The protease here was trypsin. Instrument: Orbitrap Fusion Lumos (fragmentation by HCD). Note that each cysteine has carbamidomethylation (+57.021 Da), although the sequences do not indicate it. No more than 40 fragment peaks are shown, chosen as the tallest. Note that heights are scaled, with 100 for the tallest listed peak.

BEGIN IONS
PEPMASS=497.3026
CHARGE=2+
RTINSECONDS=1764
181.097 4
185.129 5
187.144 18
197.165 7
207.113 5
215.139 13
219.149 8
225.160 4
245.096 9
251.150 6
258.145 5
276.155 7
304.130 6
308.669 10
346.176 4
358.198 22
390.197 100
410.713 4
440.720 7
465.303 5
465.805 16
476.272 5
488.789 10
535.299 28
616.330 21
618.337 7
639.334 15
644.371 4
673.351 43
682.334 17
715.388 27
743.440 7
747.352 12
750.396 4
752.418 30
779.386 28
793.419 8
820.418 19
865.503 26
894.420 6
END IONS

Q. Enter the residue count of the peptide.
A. The peptide has 8 residues.

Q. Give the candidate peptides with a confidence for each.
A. KLIYSLEK - 99%

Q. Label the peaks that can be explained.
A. b2-NH3 = 225.160, y2-H2O = 258.145, y2 = 276.155, y4 = 476.272, p-NH3²⁺ = 488.789, y5 = 639.334, y6 = 752.418, y7 = 865.503

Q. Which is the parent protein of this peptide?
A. SPX domain-containing protein (CTHT_0004940, G0RY04, Chaetomium thermophilum), residues 141 to 148.